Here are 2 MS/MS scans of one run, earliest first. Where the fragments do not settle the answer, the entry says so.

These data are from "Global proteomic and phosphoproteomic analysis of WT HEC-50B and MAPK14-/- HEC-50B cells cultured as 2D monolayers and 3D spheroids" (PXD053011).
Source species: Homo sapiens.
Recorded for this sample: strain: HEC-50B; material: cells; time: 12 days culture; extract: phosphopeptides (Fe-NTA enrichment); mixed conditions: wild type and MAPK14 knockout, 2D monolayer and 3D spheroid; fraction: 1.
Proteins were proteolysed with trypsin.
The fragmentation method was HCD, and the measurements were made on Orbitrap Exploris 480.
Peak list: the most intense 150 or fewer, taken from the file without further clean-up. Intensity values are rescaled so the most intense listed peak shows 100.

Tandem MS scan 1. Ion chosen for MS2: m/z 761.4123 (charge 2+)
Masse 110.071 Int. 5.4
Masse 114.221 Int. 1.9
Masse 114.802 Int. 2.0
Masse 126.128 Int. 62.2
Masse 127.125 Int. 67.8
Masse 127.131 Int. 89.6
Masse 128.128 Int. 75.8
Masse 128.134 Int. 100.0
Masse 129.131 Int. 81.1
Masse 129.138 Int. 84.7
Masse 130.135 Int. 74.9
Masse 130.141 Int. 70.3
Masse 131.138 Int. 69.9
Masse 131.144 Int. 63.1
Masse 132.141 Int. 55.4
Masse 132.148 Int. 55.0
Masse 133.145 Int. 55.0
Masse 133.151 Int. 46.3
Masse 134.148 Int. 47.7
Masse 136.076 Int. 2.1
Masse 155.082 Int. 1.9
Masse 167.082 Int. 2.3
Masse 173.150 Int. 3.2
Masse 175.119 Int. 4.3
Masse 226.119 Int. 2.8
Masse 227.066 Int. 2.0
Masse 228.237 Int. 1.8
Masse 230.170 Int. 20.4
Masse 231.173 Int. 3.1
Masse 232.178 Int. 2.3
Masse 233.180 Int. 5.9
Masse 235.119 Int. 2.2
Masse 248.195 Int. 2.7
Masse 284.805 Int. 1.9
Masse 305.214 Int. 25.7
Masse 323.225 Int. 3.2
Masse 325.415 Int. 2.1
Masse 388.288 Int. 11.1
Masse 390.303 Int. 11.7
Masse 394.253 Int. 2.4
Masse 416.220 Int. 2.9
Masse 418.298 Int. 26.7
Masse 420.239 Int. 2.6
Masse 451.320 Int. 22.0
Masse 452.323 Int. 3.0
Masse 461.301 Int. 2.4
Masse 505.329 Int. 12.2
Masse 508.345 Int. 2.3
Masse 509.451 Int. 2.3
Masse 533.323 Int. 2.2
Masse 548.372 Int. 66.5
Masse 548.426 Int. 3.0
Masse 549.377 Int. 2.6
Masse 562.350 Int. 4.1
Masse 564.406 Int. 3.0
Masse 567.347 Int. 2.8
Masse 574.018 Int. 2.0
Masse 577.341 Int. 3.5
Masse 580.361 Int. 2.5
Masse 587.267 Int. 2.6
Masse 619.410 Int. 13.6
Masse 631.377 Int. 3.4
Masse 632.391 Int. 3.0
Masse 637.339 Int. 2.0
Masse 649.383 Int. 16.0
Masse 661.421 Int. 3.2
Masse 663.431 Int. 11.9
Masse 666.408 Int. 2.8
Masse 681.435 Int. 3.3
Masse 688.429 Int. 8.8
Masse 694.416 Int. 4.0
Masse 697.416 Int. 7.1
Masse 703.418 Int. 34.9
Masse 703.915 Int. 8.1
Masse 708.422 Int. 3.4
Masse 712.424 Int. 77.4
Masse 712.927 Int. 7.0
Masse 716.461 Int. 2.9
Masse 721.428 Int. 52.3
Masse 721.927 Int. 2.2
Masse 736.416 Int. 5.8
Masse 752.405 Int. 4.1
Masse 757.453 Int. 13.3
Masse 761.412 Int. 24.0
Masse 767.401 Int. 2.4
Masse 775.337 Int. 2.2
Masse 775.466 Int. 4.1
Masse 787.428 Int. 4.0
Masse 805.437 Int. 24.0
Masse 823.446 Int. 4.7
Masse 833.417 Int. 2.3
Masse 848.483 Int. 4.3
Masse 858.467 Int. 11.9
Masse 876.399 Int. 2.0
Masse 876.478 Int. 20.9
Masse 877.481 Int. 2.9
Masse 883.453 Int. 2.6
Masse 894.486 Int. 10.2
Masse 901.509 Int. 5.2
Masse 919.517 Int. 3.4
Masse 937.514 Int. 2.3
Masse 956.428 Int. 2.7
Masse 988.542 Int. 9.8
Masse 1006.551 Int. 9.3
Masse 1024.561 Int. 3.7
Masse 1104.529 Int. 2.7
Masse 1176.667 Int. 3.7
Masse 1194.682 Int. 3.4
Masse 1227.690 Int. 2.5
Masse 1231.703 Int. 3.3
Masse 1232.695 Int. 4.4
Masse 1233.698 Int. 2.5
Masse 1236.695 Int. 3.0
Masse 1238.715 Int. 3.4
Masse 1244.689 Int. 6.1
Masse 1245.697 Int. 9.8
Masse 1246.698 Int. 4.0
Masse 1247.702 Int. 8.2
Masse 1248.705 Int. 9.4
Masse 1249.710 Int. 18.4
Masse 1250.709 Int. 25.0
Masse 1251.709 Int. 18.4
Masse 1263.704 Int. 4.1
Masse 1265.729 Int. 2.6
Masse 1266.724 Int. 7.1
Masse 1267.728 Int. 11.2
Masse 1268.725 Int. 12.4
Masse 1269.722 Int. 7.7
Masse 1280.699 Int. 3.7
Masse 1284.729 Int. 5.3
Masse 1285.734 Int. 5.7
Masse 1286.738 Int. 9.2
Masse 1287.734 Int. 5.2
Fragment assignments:
ion	m/z
y_1 +K(+304.21)	451.320
y_2 +P	548.372
y_3 +A	619.410
y_8	1104.529
b_1 +(+304.21)-L	418.298
b_2 +S	505.329
b_3 +G	562.350
b_4 +S	649.383
b_5 +S	736.416
y_4-98	688.429
y_5-98	775.466
y_7-98	919.517
y_8-98	1006.551
b_4-18	631.377
b_6-98	805.437
b_7-98	876.478
a_1	390.303
a_5	708.422
prec-98^2	712.424
prec-18^2	752.405
prec^2	761.412
whole tag	305.214
tag reporter	126.128
tag reporter	127.125
tag reporter	127.131
tag reporter	128.128
tag reporter	128.134
tag reporter	129.131
tag reporter	129.138
tag reporter	130.135
tag reporter	130.141
tag reporter	131.138
tag reporter	131.144
tag reporter	132.141
tag reporter	132.148
tag reporter	133.145
tag reporter	133.151
tag reporter	134.148
y_1 isotope	452.323
y_2 isotope	549.377
prec-98^2 isotope	712.927
b_7-98 isotope	877.481
Match: (+304.21)-LSGSSS(+79.97)APK(+304.21)
How sure: 98%
Lower-ranked matches: n/a
Elemental formula: C50[13C]14H111N12[15N]4O23P | Precursor error: +0.2 ppm | Matched intensity: 73% | Protein match: PDZ domain-containing protein 2 (PDZD2, O15018) | Taxon: Homo sapiens

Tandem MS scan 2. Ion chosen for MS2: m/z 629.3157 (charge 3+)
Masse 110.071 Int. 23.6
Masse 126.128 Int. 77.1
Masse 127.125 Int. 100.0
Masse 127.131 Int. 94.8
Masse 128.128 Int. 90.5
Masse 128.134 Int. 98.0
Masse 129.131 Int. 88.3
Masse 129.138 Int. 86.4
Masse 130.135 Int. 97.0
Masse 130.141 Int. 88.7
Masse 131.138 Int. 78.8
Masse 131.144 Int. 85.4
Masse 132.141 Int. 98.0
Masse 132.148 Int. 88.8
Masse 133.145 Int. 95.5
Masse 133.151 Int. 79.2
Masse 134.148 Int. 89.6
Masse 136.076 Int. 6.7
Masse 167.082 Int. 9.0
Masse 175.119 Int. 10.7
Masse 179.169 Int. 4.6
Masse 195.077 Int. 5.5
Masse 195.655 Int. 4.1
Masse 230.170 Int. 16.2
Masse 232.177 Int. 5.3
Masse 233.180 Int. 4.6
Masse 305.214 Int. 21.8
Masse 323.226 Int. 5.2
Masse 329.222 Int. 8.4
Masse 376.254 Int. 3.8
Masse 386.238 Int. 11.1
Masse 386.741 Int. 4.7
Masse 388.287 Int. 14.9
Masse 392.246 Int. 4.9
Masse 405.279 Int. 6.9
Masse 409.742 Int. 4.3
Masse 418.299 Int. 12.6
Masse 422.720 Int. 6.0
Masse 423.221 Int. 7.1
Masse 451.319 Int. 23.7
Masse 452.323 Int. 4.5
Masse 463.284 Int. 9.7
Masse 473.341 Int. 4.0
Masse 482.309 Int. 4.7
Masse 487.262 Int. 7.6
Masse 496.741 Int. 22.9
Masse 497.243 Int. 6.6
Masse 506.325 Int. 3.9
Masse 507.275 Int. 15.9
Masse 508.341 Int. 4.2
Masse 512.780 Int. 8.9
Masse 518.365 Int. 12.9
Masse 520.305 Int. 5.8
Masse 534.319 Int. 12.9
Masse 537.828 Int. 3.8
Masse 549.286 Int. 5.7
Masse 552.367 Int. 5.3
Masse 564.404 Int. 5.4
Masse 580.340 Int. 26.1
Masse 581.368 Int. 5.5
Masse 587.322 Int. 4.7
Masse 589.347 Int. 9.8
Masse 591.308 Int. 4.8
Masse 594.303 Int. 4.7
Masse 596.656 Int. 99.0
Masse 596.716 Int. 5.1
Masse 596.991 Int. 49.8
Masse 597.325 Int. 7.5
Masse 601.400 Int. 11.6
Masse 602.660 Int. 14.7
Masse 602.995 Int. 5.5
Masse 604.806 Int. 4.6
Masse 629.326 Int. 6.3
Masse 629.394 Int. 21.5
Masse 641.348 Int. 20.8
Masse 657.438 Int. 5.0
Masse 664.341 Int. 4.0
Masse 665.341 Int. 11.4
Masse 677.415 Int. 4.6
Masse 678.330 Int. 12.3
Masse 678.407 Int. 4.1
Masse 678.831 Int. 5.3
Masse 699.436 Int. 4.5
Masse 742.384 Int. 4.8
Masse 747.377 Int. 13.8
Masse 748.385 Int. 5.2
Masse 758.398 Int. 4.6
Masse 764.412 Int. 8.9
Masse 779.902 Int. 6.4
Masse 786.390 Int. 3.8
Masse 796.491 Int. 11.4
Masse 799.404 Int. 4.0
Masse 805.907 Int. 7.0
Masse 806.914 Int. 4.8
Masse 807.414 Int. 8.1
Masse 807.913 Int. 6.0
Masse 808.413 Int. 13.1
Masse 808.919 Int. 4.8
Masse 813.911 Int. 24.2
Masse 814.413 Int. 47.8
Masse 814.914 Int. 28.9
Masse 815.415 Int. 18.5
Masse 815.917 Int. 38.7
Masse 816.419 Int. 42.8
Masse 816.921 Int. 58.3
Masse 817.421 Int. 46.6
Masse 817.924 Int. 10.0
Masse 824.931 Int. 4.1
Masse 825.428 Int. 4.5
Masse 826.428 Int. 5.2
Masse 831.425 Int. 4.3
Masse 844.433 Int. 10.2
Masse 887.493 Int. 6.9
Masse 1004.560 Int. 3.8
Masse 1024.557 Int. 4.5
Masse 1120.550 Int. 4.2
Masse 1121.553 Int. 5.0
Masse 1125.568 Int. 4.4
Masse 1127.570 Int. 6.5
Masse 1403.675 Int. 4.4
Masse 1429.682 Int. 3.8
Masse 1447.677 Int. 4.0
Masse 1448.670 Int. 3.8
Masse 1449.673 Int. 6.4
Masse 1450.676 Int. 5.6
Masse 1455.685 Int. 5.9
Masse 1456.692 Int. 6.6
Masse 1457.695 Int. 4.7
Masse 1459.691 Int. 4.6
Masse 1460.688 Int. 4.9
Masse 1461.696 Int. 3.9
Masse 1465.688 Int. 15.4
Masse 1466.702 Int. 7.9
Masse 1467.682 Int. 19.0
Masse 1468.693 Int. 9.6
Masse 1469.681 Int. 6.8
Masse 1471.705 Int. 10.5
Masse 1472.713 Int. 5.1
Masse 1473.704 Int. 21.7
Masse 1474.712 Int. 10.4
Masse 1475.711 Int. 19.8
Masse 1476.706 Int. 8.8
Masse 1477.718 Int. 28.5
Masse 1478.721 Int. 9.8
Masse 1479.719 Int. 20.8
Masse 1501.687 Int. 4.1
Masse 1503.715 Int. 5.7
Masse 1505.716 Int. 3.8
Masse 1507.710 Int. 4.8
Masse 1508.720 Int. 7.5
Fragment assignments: no assignments
Match: no peptide assigned